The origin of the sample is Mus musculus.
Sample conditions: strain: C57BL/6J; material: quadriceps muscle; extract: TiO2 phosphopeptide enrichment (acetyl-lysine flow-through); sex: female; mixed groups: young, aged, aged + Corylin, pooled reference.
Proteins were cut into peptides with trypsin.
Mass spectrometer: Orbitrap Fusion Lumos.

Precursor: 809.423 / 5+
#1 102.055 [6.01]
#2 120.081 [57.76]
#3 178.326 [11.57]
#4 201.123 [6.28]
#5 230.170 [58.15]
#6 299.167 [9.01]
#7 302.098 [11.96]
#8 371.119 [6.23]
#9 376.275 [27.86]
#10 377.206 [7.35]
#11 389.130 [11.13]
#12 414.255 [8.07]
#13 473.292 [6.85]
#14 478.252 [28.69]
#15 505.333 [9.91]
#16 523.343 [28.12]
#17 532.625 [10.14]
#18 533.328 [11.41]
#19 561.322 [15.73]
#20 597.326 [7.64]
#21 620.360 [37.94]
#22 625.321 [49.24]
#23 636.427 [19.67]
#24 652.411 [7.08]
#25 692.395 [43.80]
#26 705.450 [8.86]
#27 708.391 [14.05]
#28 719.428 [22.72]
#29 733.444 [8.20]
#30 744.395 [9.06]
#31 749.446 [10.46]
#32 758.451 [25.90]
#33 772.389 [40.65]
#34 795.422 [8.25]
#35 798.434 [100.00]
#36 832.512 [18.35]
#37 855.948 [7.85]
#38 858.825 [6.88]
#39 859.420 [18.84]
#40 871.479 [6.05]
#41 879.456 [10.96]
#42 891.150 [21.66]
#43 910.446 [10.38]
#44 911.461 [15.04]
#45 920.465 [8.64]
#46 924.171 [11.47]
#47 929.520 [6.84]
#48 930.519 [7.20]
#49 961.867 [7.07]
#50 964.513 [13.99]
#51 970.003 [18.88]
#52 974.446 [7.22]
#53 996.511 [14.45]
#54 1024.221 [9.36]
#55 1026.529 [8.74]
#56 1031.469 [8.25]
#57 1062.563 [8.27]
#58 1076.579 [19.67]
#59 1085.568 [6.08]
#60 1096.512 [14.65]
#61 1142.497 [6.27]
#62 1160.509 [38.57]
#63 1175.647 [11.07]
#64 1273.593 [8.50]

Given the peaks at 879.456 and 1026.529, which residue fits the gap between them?
The residue mass of phenylalanine (F) is 147.068, which matches the gap of 147.073.

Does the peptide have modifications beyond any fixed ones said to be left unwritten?
Yes, report a TMT 6/10/11-plex tag on the N-terminus, oxidation on M1, a TMT 6/10/11-plex tag on K12, a TMT 6/10/11-plex tag on K20, phosphorylation on Y22 and a TMT 6/10/11-plex tag on K25.

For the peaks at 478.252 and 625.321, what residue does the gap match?
Gap: 147.069 | Match: phenylalanine (F) | Residue mass: 147.068

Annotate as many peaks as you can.
immonium E 102.055
immonium F 120.081
cleaved tag 230.170
internal-DGE 302.098
y1 376.275
b1 377.206
internal-SDGE 389.130
b2-64 414.255
internal-K(+229.16)D 473.292
b2 478.252
y2-18 505.333
y2 523.343
y8^3 532.625
b3-64 561.322
a3 597.326
internal-FK(+229.16)D 620.360
b3 625.321
y3 636.427
y6^2 692.395
b4-64 708.391
internal-VFK(+229.16)D 719.428
internal-FK(+229.16)DI 733.444
a4 744.395
b4 772.389
b5-64 795.422
y8^2 798.434
y9^2 855.948
b5 859.420
y4 879.456
y15^3 891.150
b6-64 910.446
y10-18^2 911.461
y10^2 920.465
y16^3 924.171
y17^3 961.867
y11^2 970.003
b6 974.446
b13^2 996.511
y5 1026.529
b7 1031.469
b8-64 1096.512
b8-18 1142.497
b8 1160.509
b9 1273.593

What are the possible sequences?
(+229.16)-M(+15.99)TFFSDGELVFK(+229.16)DIVEDPDK(+229.16)FY(+79.97)IFK(+229.16)
ID confidence: 0.99